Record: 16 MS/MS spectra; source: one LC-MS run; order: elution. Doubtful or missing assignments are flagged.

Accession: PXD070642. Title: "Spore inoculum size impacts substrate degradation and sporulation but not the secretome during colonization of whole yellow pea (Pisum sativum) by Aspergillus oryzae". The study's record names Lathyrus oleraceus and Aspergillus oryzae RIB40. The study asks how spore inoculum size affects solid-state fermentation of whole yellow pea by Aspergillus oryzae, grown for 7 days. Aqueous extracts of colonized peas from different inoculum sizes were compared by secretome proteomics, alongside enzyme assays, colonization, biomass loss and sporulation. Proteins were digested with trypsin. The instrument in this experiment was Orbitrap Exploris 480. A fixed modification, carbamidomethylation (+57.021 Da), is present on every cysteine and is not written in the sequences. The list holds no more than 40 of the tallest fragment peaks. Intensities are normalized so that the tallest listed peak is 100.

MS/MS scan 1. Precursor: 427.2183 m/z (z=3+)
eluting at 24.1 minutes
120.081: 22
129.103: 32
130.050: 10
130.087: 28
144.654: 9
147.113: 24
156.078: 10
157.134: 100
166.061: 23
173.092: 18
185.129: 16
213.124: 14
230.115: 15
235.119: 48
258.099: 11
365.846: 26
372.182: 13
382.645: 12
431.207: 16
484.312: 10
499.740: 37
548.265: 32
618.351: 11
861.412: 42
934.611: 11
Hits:
#1 ALPHHVESFDK, probability 85%
Modifications: none
Elemental formula: C58H86N16O17
Specificity: one end was not made by the enzyme
Residues the ladder does not order: A1-L2, H5-D10
Peak annotations:
120.081: 22 "Imm-F"
129.103: 32 "y1-H2O"
130.050: 10 "none"
130.087: 28 "y1-NH3"
144.654: 9 "none"
147.113: 24 "y1"
156.078: 10 "none"
157.134: 100 "a2"
166.061: 23 "none"
173.092: 18 "none"
185.129: 16 "b2"
213.124: 14 "none"
230.115: 15 "none"
235.119: 48 "internal PH"
258.099: 11 "none"
365.846: 26 "y9(3+)"
372.182: 13 "internal PHH"
382.645: 12 "none"
431.207: 16 "y7(2+)"
484.312: 10 "none"
499.740: 37 "y8(2+)"
548.265: 32 "y9(2+)"
618.351: 11 "none"
861.412: 42 "y7"
934.611: 11 "none"

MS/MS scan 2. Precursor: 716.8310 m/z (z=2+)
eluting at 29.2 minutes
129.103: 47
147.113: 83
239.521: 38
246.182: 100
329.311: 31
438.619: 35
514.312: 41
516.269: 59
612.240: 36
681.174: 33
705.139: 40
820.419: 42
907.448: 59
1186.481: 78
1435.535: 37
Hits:
#1 NADSHSGPFSADVK at M+1, probability 90%
Modifications: none
Elemental formula: C60H90N18O23
Residues the ladder does not order: N1-H5, G7-D12
Peak annotations:
129.103: 47 "y1-H2O"
147.113: 83 "y1"
239.521: 38 "none"
246.182: 100 "y2"
329.311: 31 "none"
438.619: 35 "none"
514.312: 41 "none"
516.269: 59 "none"
612.240: 36 "b6"
681.174: 33 "none"
705.139: 40 "none"
820.419: 42 "y8"
907.448: 59 "y9"
1186.481: 78 "b12"
1435.535: 37 "none"

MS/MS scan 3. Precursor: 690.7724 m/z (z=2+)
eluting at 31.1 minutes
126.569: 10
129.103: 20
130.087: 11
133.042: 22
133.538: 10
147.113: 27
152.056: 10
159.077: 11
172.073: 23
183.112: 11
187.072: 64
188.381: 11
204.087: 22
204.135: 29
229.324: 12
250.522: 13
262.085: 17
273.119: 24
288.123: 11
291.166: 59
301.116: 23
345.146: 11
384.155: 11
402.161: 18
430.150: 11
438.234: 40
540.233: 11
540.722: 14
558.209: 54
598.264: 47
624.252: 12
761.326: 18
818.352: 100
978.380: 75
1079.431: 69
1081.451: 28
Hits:
#1 GGGETCGYCFSGK at M+1, probability 99%
Modifications: only the fixed ones
Elemental formula: C56H82N16O21S2
Residues the ladder does not order: none
Peak annotations:
126.569: 10 "none"
129.103: 20 "y1-H2O"
130.087: 11 "y1-NH3"
133.042: 22 "Imm-C(cam)"
133.538: 10 "none"
147.113: 27 "y1"
152.056: 10 "none"
159.077: 11 "internal GE-CO"
172.073: 23 "b3"
183.112: 11 "none"
187.072: 64 "internal GE"
188.381: 11 "none"
204.087: 22 "none"
204.135: 29 "y2"
229.324: 12 "none"
250.522: 13 "none"
262.085: 17 "internal TC"
273.119: 24 "a4"
288.123: 11 "none"
291.166: 59 "y3"
301.116: 23 "b4"
345.146: 11 "none"
384.155: 11 "b5-H2O"
402.161: 18 "b5"
430.150: 11 "none"
438.234: 40 "y4"
540.233: 11 "none"
540.722: 14 "none"
558.209: 54 "none"
598.264: 47 "y5"
624.252: 12 "y11-H2O(2+)"
761.326: 18 "y6"
818.352: 100 "y7"
978.380: 75 "y8"
1079.431: 69 "y9"
1081.451: 28 "none"

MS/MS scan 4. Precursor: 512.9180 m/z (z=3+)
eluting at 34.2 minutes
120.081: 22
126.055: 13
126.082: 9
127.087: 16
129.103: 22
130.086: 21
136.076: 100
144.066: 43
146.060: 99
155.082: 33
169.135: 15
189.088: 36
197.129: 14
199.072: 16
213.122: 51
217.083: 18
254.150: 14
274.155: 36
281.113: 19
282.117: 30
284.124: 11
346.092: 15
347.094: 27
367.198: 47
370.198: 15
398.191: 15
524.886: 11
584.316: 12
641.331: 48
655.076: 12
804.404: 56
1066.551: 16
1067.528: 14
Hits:
#1 DTGPVYVYGTGAHAK at M+1, probability 90%
Modifications: none
Elemental formula: C69H102N18O22
Residues the ladder does not order: D1-T2, G3-V7, T10-K15
Peak annotations:
120.081: 22 "none"
126.055: 13 "none"
126.082: 9 "none"
127.087: 16 "none"
129.103: 22 "y1-H2O"
130.086: 21 "y1-NH3"
136.076: 100 "Imm-Y"
144.066: 43 "none"
146.060: 99 "none"
155.082: 33 "none"
169.135: 15 "none"
189.088: 36 "a2"
197.129: 14 "none"
199.072: 16 "b2-H2O"
213.122: 51 "none"
217.083: 18 "b2"
254.150: 14 "internal GPV"
274.155: 36 "none"
281.113: 19 "none"
282.117: 30 "none"
284.124: 11 "none"
346.092: 15 "none"
347.094: 27 "none"
367.198: 47 "none"
370.198: 15 "none"
398.191: 15 "none"
524.886: 11 "none"
584.316: 12 "y6"
641.331: 48 "y7"
655.076: 12 "none"
804.404: 56 "y8"
1066.551: 16 "none"
1067.528: 14 "none"

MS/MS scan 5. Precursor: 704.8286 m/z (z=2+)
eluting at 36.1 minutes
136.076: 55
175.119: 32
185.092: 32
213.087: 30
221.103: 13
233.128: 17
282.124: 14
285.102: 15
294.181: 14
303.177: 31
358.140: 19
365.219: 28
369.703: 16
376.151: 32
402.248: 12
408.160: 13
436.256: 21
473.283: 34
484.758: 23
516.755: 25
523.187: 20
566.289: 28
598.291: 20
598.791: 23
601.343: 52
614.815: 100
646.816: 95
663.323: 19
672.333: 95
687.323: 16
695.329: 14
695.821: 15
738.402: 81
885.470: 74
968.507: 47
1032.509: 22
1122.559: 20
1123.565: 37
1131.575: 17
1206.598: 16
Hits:
#1 DPYM[Oxidation]FHQANLR at M+1, probability 99%
Modifications: oxidation on M4
Elemental formula: C62H90N18O18S
Residues the ladder does not order: N9-L10
Peak annotations:
136.076: 55 "Imm-Y"
175.119: 32 "y1"
185.092: 32 "a2"
213.087: 30 "b2"
221.103: 13 "none"
233.128: 17 "none"
282.124: 14 "none"
285.102: 15 "none"
294.181: 14 "none"
303.177: 31 "none"
358.140: 19 "b3-H2O"
365.219: 28 "none"
369.703: 16 "y6(2+)"
376.151: 32 "b3"
402.248: 12 "y3"
408.160: 13 "internal PYM[Oxidation]"
436.256: 21 "none"
473.283: 34 "y4"
484.758: 23 "y8-CH4SO(2+)"
516.755: 25 "y8(2+)"
523.187: 20 "b4"
566.289: 28 "y9-CH4SO(2+)"
598.291: 20 "y9(2+)"
598.791: 23 "y9(2+) M+1"
601.343: 52 "y5"
614.815: 100 "y10-CH4SO(2+)"
646.816: 95 "y10(2+)"
663.323: 19 "none"
672.333: 95 "precursor-CH4SO(2+)"
687.323: 16 "none"
695.329: 14 "precursor-H2O(2+)"
695.821: 15 "precursor-NH3(2+)"
738.402: 81 "y6"
885.470: 74 "y7"
968.507: 47 "y8-CH4SO"
1032.509: 22 "y8"
1122.559: 20 "none"
1123.565: 37 "none"
1131.575: 17 "y9-CH4SO"
1206.598: 16 "none"

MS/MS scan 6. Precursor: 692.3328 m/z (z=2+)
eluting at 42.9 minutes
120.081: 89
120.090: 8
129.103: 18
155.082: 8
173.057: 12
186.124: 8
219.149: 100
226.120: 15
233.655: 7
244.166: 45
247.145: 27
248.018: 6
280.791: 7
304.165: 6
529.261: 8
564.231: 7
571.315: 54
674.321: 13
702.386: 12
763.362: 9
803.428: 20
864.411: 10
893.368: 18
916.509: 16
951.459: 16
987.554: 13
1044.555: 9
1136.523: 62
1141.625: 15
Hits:
#1 FVGGASTDAFADPK at M+1, probability 90%
Modifications: none
Elemental formula: C62H91N15O21
Residues the ladder does not order: F1-V2, G4-S6, D8-D12, P13-K14
Peak annotations:
120.081: 89 "Imm-F"
120.090: 8 "none"
129.103: 18 "y1-H2O"
155.082: 8 "none"
173.057: 12 "none"
186.124: 8 "none"
219.149: 100 "a2"
226.120: 15 "none"
233.655: 7 "none"
244.166: 45 "y2"
247.145: 27 "b2"
248.018: 6 "none"
280.791: 7 "none"
304.165: 6 "b3"
529.261: 8 "none"
564.231: 7 "none"
571.315: 54 "none"
674.321: 13 "none"
702.386: 12 "none"
763.362: 9 "y7"
803.428: 20 "none"
864.411: 10 "y8"
893.368: 18 "none"
916.509: 16 "none"
951.459: 16 "none"
987.554: 13 "none"
1044.555: 9 "none"
1136.523: 62 "y12"
1141.625: 15 "none"

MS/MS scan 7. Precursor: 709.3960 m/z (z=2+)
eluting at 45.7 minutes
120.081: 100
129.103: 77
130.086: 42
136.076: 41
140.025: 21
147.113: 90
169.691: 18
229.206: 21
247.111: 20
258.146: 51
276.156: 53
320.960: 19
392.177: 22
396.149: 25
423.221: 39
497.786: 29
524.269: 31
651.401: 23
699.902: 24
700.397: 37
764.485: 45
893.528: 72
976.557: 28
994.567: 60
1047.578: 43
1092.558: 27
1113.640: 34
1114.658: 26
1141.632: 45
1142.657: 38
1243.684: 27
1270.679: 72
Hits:
#1 VNRPLAIETFEK at M+1, probability 99%
Modifications: none
Elemental formula: C64H105N17O19
Residues the ladder does not order: V1-R3, P4-A6
Peak annotations:
120.081: 100 "Imm-F"
129.103: 77 "y1-H2O"
130.086: 42 "y1-NH3"
136.076: 41 "none"
140.025: 21 "none"
147.113: 90 "y1"
169.691: 18 "none"
229.206: 21 "none"
247.111: 20 "none"
258.146: 51 "y2-H2O"
276.156: 53 "y2"
320.960: 19 "none"
392.177: 22 "none"
396.149: 25 "none"
423.221: 39 "y3"
497.786: 29 "b9(2+)"
524.269: 31 "y4"
651.401: 23 "b6"
699.902: 24 "precursor-H2O(2+)"
700.397: 37 "precursor-NH3(2+)"
764.485: 45 "b7"
893.528: 72 "b8"
976.557: 28 "b9-H2O"
994.567: 60 "b9"
1047.578: 43 "y9"
1092.558: 27 "none"
1113.640: 34 "a10"
1114.658: 26 "none"
1141.632: 45 "b10"
1142.657: 38 "none"
1243.684: 27 "none"
1270.679: 72 "b11"

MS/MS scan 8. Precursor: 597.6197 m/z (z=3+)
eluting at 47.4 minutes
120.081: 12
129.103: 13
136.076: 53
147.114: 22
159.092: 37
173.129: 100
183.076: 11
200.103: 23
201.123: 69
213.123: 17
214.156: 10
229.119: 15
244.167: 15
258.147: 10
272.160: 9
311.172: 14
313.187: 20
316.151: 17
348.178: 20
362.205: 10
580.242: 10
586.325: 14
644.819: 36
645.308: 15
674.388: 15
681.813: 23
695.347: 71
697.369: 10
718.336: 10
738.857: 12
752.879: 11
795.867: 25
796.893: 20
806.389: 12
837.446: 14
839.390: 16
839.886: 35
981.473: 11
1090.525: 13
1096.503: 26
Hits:
#1 LSDLTGDTEYAQLSQK with a sodium ion in place of a proton (+21.982 Da) (unlocalised), probability 90%
Peak annotations:
120.081: 12 "none"
129.103: 13 "y1-H2O"
136.076: 53 "Imm-Y"
147.114: 22 "y1"
159.092: 37 "none"
173.129: 100 "a2"
183.076: 11 "none"
200.103: 23 "internal AQ"
201.123: 69 "b2"
213.123: 17 "none"
214.156: 10 "none"
229.119: 15 "internal DL"
244.167: 15 "none"
258.147: 10 "y2-NH3"
272.160: 9 "internal LTG"
311.172: 14 "none"
313.187: 20 "internal AQL"
316.151: 17 "b3"
348.178: 20 "none"
362.205: 10 "y3"
580.242: 10 "none"
586.325: 14 "y5-NH3"
644.819: 36 "none"
645.308: 15 "none"
674.388: 15 "y6"
681.813: 23 "y12(2+)"
695.347: 71 "none"
697.369: 10 "none"
718.336: 10 "none"
738.857: 12 "none"
752.879: 11 "none"
795.867: 25 "y14(2+)"
796.893: 20 "none"
806.389: 12 "none"
837.446: 14 "y7"
839.390: 16 "y15(2+)"
839.886: 35 "none"
981.473: 11 "none"
1090.525: 13 "none"
1096.503: 26 "none"

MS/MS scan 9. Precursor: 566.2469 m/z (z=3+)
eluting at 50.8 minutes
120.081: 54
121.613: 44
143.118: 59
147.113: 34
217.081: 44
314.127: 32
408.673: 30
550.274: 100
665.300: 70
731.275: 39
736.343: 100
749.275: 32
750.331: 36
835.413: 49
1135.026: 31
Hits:
#1 TDSDSADGIVADAW[Trp->Kynurenin]NR, probability 35%
Peak annotations:
120.081: 54 "none"
121.613: 44 "none"
143.118: 59 "none"
147.113: 34 "none"
217.081: 44 "b2"
314.127: 32 "none"
408.673: 30 "none"
550.274: 100 "y4"
665.300: 70 "y5"
731.275: 39 "none"
736.343: 100 "y6"
749.275: 32 "none"
750.331: 36 "none"
835.413: 49 "y7"
1135.026: 31 "none"

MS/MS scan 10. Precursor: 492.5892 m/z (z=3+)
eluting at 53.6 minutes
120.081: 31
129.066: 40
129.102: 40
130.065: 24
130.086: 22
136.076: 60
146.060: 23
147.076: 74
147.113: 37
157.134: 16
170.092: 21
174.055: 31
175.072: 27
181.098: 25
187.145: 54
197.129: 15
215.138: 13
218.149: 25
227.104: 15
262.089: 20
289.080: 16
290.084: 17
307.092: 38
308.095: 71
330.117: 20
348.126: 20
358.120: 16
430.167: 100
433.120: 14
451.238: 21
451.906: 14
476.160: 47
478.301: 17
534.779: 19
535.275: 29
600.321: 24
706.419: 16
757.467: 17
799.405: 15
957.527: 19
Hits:
#1 SSTIENHLDFLAK at M+1, probability 99%
Modifications: none
Elemental formula: C65H103N17O22
Residues the ladder does not order: I4-E5, N6-H7, L8-D9, F10-L11
Peak annotations:
120.081: 31 "Imm-F"
129.066: 40 "none"
129.102: 40 "y1-H2O"
130.065: 24 "none"
130.086: 22 "y1-NH3"
136.076: 60 "none"
146.060: 23 "none"
147.076: 74 "a2"
147.113: 37 "y1"
157.134: 16 "none"
170.092: 21 "none"
174.055: 31 "none"
175.072: 27 "b2"
181.098: 25 "none"
187.145: 54 "none"
197.129: 15 "none"
215.138: 13 "none"
218.149: 25 "y2"
227.104: 15 "none"
262.089: 20 "none"
289.080: 16 "none"
290.084: 17 "none"
307.092: 38 "none"
308.095: 71 "none"
330.117: 20 "none"
348.126: 20 "none"
358.120: 16 "none"
430.167: 100 "none"
433.120: 14 "none"
451.238: 21 "none"
451.906: 14 "none"
476.160: 47 "none"
478.301: 17 "y4"
534.779: 19 "y9-H2O(2+)"
535.275: 29 "y9-NH3(2+)"
600.321: 24 "y10(2+)"
706.419: 16 "y6"
757.467: 17 "none"
799.405: 15 "none"
957.527: 19 "y8"

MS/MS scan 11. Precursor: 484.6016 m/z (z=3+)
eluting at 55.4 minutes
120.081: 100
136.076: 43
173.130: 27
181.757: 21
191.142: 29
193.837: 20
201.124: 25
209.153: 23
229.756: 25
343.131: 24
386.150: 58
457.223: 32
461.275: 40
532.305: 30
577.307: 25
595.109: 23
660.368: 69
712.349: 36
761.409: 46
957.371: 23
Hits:
#1 VTGTAFITGAASGIGK at M+1, probability 90%
Modifications: none
Elemental formula: C64H107N17O21
Residues the ladder does not order: V1-T2, G3-F6, G9-A10, S12-K16
Peak annotations:
120.081: 100 "Imm-F"
136.076: 43 "none"
173.130: 27 "a2"
181.757: 21 "none"
191.142: 29 "none"
193.837: 20 "none"
201.124: 25 "b2"
209.153: 23 "none"
229.756: 25 "none"
343.131: 24 "none"
386.150: 58 "none"
457.223: 32 "none"
461.275: 40 "y5"
532.305: 30 "y6"
577.307: 25 "b6"
595.109: 23 "none"
660.368: 69 "y8"
712.349: 36 "none"
761.409: 46 "y9"
957.371: 23 "none"

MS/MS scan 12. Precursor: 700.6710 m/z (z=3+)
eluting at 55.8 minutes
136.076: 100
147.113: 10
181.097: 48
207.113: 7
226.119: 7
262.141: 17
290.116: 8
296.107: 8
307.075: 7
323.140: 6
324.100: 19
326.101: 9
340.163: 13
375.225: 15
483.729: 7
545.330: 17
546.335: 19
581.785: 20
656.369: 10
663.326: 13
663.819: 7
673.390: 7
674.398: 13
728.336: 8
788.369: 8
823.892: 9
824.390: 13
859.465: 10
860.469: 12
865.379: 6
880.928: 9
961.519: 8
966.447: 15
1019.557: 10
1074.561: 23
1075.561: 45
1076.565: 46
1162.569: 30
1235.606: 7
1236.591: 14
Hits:
#1 NPQIASYYPVTHFDYQR at M+1, probability 99%
Modifications: none
Elemental formula: C97H135N25O28
Residues the ladder does not order: N1-Q3, S6-Y7, P9-V10, F13-R17
Peak annotations:
136.076: 100 "Imm-Y"
147.113: 10 "none"
181.097: 48 "none"
207.113: 7 "none"
226.119: 7 "none"
262.141: 17 "none"
290.116: 8 "none"
296.107: 8 "none"
307.075: 7 "none"
323.140: 6 "b3-NH3"
324.100: 19 "none"
326.101: 9 "none"
340.163: 13 "b3"
375.225: 15 "none"
483.729: 7 "y7(2+)"
545.330: 17 "none"
546.335: 19 "none"
581.785: 20 "y9(2+)"
656.369: 10 "none"
663.326: 13 "y10(2+)"
663.819: 7 "none"
673.390: 7 "none"
674.398: 13 "none"
728.336: 8 "y5"
788.369: 8 "y12(2+)"
823.892: 9 "y13(2+)"
824.390: 13 "y13(2+) M+1"
859.465: 10 "none"
860.469: 12 "none"
865.379: 6 "y6"
880.928: 9 "none"
961.519: 8 "none"
966.447: 15 "y7"
1019.557: 10 "none"
1074.561: 23 "none"
1075.561: 45 "none"
1076.565: 46 "none"
1162.569: 30 "y9"
1235.606: 7 "none"
1236.591: 14 "none"

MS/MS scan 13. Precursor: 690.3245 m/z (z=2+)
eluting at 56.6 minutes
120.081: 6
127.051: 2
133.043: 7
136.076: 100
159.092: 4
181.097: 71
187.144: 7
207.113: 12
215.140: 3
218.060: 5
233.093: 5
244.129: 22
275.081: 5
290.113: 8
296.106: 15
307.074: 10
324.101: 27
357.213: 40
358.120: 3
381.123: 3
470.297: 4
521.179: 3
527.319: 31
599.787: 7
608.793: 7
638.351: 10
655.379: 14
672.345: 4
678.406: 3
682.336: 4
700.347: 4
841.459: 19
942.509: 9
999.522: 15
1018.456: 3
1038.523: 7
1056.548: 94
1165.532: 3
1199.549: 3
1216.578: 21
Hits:
#1 YCGGTWQGIID[Dehydrated]K, probability 90%
Modifications: dehydration on D11
Elemental formula: C62H90N16O18S
Residues the ladder does not order: D11-K12
Peak annotations:
120.081: 6 "none"
127.051: 2 "none"
133.043: 7 "Imm-C(cam)"
136.076: 100 "Imm-Y"
159.092: 4 "Imm-W"
181.097: 71 "none"
187.144: 7 "none"
207.113: 12 "none"
215.140: 3 "none"
218.060: 5 "internal CG"
233.093: 5 "none"
244.129: 22 "y2"
275.081: 5 "internal CGG"
290.113: 8 "none"
296.106: 15 "a2"
307.074: 10 "none"
324.101: 27 "b2"
357.213: 40 "y3"
358.120: 3 "none"
381.123: 3 "b3"
470.297: 4 "y4"
521.179: 3 "b5-H2O"
527.319: 31 "y5"
599.787: 7 "y11-H2O(2+)"
608.793: 7 "y11(2+)"
638.351: 10 "y6-NH3"
655.379: 14 "y6"
672.345: 4 "none"
678.406: 3 "none"
682.336: 4 "none"
700.347: 4 "none"
841.459: 19 "y7"
942.509: 9 "y8"
999.522: 15 "y9"
1018.456: 3 "none"
1038.523: 7 "none"
1056.548: 94 "y10"
1165.532: 3 "none"
1199.549: 3 "y11-NH3"
1216.578: 21 "y11"

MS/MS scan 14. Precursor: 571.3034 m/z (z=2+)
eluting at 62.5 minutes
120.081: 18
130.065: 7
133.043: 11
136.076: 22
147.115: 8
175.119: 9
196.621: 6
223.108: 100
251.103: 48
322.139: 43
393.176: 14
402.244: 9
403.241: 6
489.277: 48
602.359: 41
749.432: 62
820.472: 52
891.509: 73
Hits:
#1 SYAAFLSAVGR, probability 99%
Modifications: none
Elemental formula: C52H80N14O15
Specificity: one end was not made by the enzyme
Residues the ladder does not order: S1-Y2, A8-G10
Peak annotations:
120.081: 18 "Imm-F"
130.065: 7 "none"
133.043: 11 "none"
136.076: 22 "Imm-Y"
147.115: 8 "none"
175.119: 9 "y1"
196.621: 6 "none"
223.108: 100 "a2"
251.103: 48 "b2"
322.139: 43 "b3"
393.176: 14 "b4"
402.244: 9 "y4"
403.241: 6 "none"
489.277: 48 "y5"
602.359: 41 "y6"
749.432: 62 "y7"
820.472: 52 "y8"
891.509: 73 "y9"

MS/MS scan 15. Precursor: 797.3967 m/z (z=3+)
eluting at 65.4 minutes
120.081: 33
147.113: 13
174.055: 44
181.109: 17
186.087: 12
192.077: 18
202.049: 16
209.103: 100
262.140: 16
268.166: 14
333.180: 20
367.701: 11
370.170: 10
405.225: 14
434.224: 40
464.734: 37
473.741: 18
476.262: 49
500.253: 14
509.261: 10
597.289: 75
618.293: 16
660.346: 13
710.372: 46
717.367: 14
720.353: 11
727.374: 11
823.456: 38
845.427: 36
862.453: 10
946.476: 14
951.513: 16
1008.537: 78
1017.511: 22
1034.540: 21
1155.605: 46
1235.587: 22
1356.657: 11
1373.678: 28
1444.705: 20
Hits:
#1 AHPVAPSGQTAW[Dioxidation]FGQLIYTADK, probability 90%
Modifications: dioxidation on W12
Elemental formula: C109H160N28O33
Residues the ladder does not order: A1-H2, P3-V4, P6-S7
Peak annotations:
120.081: 33 "Imm-F"
147.113: 13 "y1"
174.055: 44 "none"
181.109: 17 "a2"
186.087: 12 "internal GQ"
192.077: 18 "none"
202.049: 16 "none"
209.103: 100 "b2"
262.140: 16 "y2"
268.166: 14 "internal PVA"
333.180: 20 "y3"
367.701: 11 "none"
370.170: 10 "internal PSGQ"
405.225: 14 "b4"
434.224: 40 "y4"
464.734: 37 "b10-H2O(2+)"
473.741: 18 "b10(2+)"
476.262: 49 "b5"
500.253: 14 "b11-H2O(2+)"
509.261: 10 "b11(2+)"
597.289: 75 "y5"
618.293: 16 "b12(2+)"
660.346: 13 "b7"
710.372: 46 "y6"
717.367: 14 "b8"
720.353: 11 "none"
727.374: 11 "none"
823.456: 38 "y7"
845.427: 36 "b9"
862.453: 10 "none"
946.476: 14 "b10"
951.513: 16 "y8"
1008.537: 78 "y9"
1017.511: 22 "b11"
1034.540: 21 "none"
1155.605: 46 "y10"
1235.587: 22 "b12"
1356.657: 11 "y11-NH3"
1373.678: 28 "y11"
1444.705: 20 "y12"

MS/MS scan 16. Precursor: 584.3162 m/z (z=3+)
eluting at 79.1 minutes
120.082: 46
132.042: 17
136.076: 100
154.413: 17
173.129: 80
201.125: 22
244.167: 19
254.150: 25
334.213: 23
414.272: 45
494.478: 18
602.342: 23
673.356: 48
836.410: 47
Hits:
#1 SLSFIPGVLYDGSPIGK at M+1, probability 90%
Modifications: none
Elemental formula: C82H128N18O24
Residues the ladder does not order: S1-L2, S3-L9, D11-S13, P14-K17
Peak annotations:
120.082: 46 "Imm-F"
132.042: 17 "none"
136.076: 100 "Imm-Y"
154.413: 17 "none"
173.129: 80 "a2"
201.125: 22 "b2"
244.167: 19 "none"
254.150: 25 "internal PGV"
334.213: 23 "none"
414.272: 45 "y4"
494.478: 18 "none"
602.342: 23 "none"
673.356: 48 "y7"
836.410: 47 "y8"